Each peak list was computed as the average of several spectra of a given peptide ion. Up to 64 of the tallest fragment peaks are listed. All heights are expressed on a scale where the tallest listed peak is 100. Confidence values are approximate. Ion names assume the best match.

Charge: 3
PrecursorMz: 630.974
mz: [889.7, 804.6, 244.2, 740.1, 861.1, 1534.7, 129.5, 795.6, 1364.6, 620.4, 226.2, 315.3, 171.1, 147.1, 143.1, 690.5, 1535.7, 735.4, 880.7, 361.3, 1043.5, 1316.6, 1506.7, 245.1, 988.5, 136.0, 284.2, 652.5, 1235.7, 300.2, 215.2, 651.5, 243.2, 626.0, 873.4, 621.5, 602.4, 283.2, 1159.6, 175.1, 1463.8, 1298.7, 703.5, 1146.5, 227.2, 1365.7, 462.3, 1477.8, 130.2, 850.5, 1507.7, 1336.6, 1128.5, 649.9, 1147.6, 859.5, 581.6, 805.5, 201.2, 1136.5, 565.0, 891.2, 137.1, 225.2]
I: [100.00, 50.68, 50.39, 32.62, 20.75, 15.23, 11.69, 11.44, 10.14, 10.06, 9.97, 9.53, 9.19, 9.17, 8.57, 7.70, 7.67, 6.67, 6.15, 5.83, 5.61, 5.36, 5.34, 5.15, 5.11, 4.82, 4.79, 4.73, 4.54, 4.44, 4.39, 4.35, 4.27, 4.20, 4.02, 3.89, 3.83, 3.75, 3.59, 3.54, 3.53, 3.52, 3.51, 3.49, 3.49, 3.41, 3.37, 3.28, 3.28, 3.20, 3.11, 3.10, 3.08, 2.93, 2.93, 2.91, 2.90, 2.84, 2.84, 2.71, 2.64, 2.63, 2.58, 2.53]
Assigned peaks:
y1-NH3 130.2
y1 147.1
b2 171.1
y2-H2O 226.2
y2 244.2
b3 284.2
y3 315.3
y4 462.3
y6-H2O 602.4
y6 620.4
y6+i 621.5
y11^2 626.0
y12^2 690.5
y7 735.4
y13^2 740.1
y14-H2O^2 795.6
y14^2 804.6
y8 850.5
y15^2 861.1
y16^2 889.7
Top hit: IGIEVERDEDDGTFAPK
Est. probability: 0.99
Modifications: none
Elemental formula: C81H127N21O31
Calculated monoisotopic mass: 1889.9007 Da
Matched intensity: 64%
Backbone bonds with an ion: 13 of 16

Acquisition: Sample origin: Zea mays. Peptide fragmentation: HCD. Low-resolution MS/MS; allow 0.5 m/z on fragment masses.